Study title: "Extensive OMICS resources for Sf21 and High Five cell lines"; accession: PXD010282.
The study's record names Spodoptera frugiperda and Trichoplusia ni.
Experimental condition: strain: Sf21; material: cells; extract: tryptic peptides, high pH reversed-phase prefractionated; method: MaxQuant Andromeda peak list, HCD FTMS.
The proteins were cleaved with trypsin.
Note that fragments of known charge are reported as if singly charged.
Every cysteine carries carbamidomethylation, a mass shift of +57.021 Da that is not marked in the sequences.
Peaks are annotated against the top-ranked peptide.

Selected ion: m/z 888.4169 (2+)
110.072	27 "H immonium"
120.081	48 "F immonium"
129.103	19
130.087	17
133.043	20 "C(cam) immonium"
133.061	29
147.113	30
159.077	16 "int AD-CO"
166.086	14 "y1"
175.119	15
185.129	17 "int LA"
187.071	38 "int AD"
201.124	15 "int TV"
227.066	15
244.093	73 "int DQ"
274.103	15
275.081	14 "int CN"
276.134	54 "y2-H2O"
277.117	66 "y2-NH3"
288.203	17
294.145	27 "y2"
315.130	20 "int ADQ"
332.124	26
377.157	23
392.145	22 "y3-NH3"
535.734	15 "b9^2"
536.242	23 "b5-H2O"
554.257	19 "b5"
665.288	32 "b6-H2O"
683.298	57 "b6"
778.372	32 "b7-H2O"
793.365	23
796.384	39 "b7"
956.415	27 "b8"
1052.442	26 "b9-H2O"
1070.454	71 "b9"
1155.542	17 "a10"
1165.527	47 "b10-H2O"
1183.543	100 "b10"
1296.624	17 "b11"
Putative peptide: ETVSHEICNLLADQF
Est. probability: 0.99
Competing matches: none
PTMs: only the fixed ones; Calculated monoisotopic mass: 1774.8196 Da; Precursor error: -0.2 ppm; Matched intensity: 81%; Backbone bonds with an ion: 9 of 14; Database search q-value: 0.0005; Order not shown by the fragments: E1-H5, A12-D13